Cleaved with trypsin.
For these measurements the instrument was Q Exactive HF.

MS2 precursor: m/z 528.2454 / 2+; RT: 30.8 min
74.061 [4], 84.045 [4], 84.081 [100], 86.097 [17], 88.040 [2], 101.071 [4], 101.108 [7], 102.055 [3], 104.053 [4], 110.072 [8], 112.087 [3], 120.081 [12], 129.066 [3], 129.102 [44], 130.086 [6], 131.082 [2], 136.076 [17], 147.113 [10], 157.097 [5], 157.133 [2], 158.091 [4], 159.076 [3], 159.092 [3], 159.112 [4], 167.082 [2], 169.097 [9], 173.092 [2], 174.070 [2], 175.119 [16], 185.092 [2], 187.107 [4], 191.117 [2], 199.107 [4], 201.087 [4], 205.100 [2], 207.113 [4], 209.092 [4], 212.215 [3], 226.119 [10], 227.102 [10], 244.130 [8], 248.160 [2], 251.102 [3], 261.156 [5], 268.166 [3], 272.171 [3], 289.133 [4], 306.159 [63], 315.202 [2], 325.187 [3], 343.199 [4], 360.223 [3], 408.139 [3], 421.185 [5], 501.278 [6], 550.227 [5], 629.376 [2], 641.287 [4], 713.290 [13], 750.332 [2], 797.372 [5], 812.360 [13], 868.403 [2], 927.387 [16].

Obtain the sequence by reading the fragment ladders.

From precursor m/z 528.2454 and charge 2+, the neutral mass comes to 1054.476 Da.

Reading the y ions from the C-terminus, with water plus a proton (19.018) as the start:
y1 175.119: +156.101 = R
y2 306.159: +131.040 = M
y3 421.185: +115.026 = D
y4 550.227: +129.042 = E
y5 713.290: +163.063 = Y
y6 812.360: +99.070 = V
y7 927.387: +115.027 = D
Gap from the last y ion to MH+: 128.10 = K

b series, N-terminal residue first, counted from a proton (1.007):
b2 244.130: +243.123 = a gap consistent with D + K, or R + S
b3 343.199: +99.069 = V
b(n) 750.332: +407.133 = an unread stretch
Whole peptide (MH+, less water) minus the last b ion: 287.14 = a gap consistent with M + R, or T + W

The match is the peptide KDVYEDMR. Its calculated mass is 1054.475 Da.

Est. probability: 0.99
Fragment matches: Imm-K-NH3 at 84.08 | y2 at 306.16 | Imm-Y at 136.08 | y7 at 927.39 | y1 at 175.12 | y6 at 812.36 | y5 at 713.29 | b2-NH3 at 227.10 | b2-H2O at 226.12 | b2 at 244.13 | a1 at 101.11 | y4 at 550.23 | y3 at 421.19 | Imm-M at 104.05 | y2-NH3 at 289.13 | b3 at 343.20 | y1-NH3 at 158.09 | Imm-E-H2O at 84.05 | internal-YED at 408.14 | Imm-E at 102.06 | b3-H2O at 325.19 | Imm-R-NH3 at 112.09 | Imm-D at 88.04 | b6 at 750.33 | a3 at 315.20